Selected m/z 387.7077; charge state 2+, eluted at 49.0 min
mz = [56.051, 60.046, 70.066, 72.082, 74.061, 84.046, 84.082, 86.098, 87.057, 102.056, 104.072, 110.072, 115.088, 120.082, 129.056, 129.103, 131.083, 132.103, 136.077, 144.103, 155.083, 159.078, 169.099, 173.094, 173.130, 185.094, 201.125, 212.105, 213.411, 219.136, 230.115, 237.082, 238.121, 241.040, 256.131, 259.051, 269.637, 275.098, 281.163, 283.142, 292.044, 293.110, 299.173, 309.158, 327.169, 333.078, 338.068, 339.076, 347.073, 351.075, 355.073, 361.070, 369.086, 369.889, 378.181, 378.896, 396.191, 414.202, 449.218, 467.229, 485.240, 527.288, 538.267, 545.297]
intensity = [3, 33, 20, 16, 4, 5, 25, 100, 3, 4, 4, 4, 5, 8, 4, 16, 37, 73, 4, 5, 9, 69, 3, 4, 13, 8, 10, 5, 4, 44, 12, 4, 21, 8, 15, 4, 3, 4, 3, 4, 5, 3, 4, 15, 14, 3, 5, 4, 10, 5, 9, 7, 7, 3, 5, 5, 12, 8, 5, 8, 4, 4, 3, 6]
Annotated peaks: 132.103 -> y1, 219.136 -> y2, 545.297 -> y6, 159.078 -> b2, 230.115 -> b3, 327.169 -> b4, 485.240 -> b6, 201.125 -> y2-H2O, 527.288 -> y6-H2O, 212.105 -> b3-H2O, 309.158 -> b4-H2O, 467.229 -> b6-H2O, 538.267 -> b7-H2O, 60.046 -> a1, 131.083 -> a2, 299.173 -> a4, 155.083 -> internal PG, 169.099 -> internal AP, 173.094 -> internal TA, 238.121 -> internal PGT-H2O, 256.131 -> internal PGT, 414.202 -> internal PGTAS, 70.066 -> P immonium, 74.061 -> T immonium, 86.098 -> L/I immonium
Hits:
* SAAPGTASL [99%]
Chemical formula: C32H55N9O13
Monoisotopic mass: 773.3919 Da
Intensity explained: 68%
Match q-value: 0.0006
Protein: Calcium/calmodulin-dependent protein kinase type IV (CAMK4, Q16566)
Position in protein: 20-28
Species: Homo sapiens
Observed mass: 773.401 Da
Order not fixed by the main ion series: S1-A2, G5-T6

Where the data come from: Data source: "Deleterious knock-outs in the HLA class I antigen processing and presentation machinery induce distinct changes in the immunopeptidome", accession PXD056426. The sample originates from Homo sapiens. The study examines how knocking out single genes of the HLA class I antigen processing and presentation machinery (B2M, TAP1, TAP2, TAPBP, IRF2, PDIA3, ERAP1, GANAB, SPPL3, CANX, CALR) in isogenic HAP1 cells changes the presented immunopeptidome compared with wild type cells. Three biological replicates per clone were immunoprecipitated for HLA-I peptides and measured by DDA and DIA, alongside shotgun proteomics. Experimental condition: strain: HAP1; material: cultured cells; extract: HLA class I immunopeptides (W6/32 immunoprecipitation). Digestion enzyme: none used. The fragmentation method was HCD, and the measurements were made on Q Exactive HF.